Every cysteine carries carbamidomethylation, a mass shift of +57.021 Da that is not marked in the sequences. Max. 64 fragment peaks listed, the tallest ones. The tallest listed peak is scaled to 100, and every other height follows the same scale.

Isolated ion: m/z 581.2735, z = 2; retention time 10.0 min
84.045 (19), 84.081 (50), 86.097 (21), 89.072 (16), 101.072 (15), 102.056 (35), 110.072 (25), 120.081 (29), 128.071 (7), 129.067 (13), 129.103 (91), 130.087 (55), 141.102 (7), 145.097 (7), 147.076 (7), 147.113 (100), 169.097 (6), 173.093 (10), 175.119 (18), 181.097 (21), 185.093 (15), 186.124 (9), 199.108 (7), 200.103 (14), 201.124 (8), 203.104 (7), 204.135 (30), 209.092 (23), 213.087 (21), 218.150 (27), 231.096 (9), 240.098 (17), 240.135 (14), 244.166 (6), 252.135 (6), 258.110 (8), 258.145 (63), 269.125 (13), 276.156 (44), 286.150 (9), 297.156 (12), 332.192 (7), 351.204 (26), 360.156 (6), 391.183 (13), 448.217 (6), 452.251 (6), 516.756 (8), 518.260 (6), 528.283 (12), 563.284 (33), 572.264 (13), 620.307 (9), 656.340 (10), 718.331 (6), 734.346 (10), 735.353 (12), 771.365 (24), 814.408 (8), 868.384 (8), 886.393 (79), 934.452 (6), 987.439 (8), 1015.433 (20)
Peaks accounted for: 147.11 is y1+ +K, 276.16 is y2+ +E, 391.18 is y3+ +D, 516.76 is y8++, 286.15 is b2+ +ER, 528.28 is b4+ +IE, 656.34 is b5+ +Q, 771.37 is b6+ +D, 886.39 is b7+ +D, 1015.43 is b8+ +E, 129.10 is y1-H2O+, 130.09 is y1-NH3+, 258.15 is y2-H2O+, 269.13 is b2-NH3+, 868.38 is b7-H2O+, 102.06 is a1+, 987.44 is a8+, 572.26 is parent-H2O++, 240.10 is int EQ-H2O, 258.11 is int EQ, 84.05 is imm(E-H2O), 84.08 is imm(K-NH3), 86.10 is imm(L/I), 101.07 is imm(Q)
Best match: ERIEQDDEK (0.99)
Mods: none; Chemical formula: C46H76N14O21; Calculated monoisotopic mass: 1160.5309 Da; Precursor error: +1.3 ppm; Bond coverage: 7 of 8; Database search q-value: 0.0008; Protein: Glutamate--cysteine ligase (gcs-1, Q20117); Position in protein: 390-398; Taxon: Caenorhabditis elegans; Precursor neutral mass: 1160.532 Da

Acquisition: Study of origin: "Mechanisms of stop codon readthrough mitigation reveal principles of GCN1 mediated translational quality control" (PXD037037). The study's record names Caenorhabditis elegans and Homo sapiens. Cleavage enzyme: trypsin. Note that the data were acquired on Q Exactive HF with HCD fragmentation.